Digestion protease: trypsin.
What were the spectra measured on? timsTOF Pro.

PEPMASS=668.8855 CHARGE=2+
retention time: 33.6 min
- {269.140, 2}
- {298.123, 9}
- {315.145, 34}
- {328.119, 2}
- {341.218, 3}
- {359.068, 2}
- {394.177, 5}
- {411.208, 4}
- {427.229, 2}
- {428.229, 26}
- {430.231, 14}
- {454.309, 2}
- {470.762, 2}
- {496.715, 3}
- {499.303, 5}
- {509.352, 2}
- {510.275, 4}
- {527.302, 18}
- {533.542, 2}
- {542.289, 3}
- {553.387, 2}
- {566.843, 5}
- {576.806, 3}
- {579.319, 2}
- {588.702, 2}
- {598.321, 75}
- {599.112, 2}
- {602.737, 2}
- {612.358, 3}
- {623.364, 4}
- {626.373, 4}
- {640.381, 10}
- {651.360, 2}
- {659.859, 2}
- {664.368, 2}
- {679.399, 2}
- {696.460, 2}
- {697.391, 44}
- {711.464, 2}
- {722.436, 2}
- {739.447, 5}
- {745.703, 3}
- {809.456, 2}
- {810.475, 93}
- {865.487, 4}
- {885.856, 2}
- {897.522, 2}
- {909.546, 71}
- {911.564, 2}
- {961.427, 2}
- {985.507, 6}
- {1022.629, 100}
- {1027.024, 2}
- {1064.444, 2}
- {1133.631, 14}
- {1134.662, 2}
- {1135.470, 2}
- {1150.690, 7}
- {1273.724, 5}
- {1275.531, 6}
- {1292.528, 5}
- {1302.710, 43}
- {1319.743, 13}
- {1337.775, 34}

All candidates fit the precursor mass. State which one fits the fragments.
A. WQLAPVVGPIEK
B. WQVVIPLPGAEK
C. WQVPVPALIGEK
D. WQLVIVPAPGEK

D: WQLVIVPAPGEK. b and y ions matched in the spectrum: 5 for A, 4 for B, 3 for C and 12 for D.

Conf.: almost certain
Peak assignments: {"298.123": "b_2-NH3", "315.145": "b_2", "341.218": "int QLV", "411.208": "b_3-NH3", "428.229": "b_3", "430.231": "y_4", "499.303": "a_4", "510.275": "b_4-NH3", "527.302": "b_4", "566.843": "y_11-H2O 2+", "598.321": "y_6", "623.364": "b_5-NH3", "640.381": "b_5", "697.391": "y_7", "722.436": "b_6-NH3", "739.447": "b_6", "810.475": "y_8", "909.546": "y_9", "1022.629": "y_10", "1150.690": "y_11"}